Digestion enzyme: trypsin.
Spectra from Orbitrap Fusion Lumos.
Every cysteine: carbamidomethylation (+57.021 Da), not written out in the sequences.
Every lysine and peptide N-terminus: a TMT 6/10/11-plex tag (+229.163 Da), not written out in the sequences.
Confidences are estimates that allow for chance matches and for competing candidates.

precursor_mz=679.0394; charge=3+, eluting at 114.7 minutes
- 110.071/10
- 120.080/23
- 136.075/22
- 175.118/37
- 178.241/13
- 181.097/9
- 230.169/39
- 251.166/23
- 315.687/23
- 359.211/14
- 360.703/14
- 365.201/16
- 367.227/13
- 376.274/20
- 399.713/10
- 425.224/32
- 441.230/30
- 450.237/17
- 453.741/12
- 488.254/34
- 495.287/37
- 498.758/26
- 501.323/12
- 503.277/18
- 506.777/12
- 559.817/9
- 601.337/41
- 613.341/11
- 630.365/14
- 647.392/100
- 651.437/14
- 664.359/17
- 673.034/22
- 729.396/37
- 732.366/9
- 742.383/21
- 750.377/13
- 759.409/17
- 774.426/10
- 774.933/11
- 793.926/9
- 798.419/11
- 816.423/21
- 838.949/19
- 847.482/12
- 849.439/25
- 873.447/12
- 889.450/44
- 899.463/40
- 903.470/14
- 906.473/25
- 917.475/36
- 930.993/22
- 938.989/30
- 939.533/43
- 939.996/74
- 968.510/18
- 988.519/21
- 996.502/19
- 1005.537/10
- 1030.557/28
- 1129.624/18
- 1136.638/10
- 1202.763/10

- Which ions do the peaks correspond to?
  y(1) +R: 175.118
y(4) +IGR: 501.323
y(4)(2+): 251.166
y(5) +E: 630.365
y(5)(2+): 315.687
y(6) +E: 759.409
y(7) +F: 906.473
y(7)(2+): 453.741
y(8) +V: 1005.537
y(8)(2+): 503.277
y(9)(2+) +L: 559.817
y(13)(2+): 774.426
y(14)(2+) +E: 838.949
b(1) +E: 359.211
b(2) +E: 488.254
b(3) +L: 601.337
b(4) +Q: 729.396
b(5) +S: 816.423
b(6) +T: 917.475
b(7) +L: 1030.557
b(8) +V: 1129.624
b(14)(2+): 930.993
y(5)-NH3: 613.341
y(6)-NH3: 742.383
y(7)-NH3: 889.450
y(8)-NH3: 988.519
b(5)-H2O: 798.419
b(6)-H2O: 899.463
prec-H2O(3+): 673.034
imm F: 120.080
cleaved tag: 230.169
y(13)(2+) isotope: 774.933

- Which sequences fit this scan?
  EELQSTLVFEEIGRR
Confidence in the match: very strong, 99%
Alternatives: -

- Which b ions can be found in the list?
  b1, b2, b3, b4, b5, b6, b7, b8 and b14.

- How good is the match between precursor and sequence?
  m/z calculated: 679.0389. Resulting error: +0.7 ppm.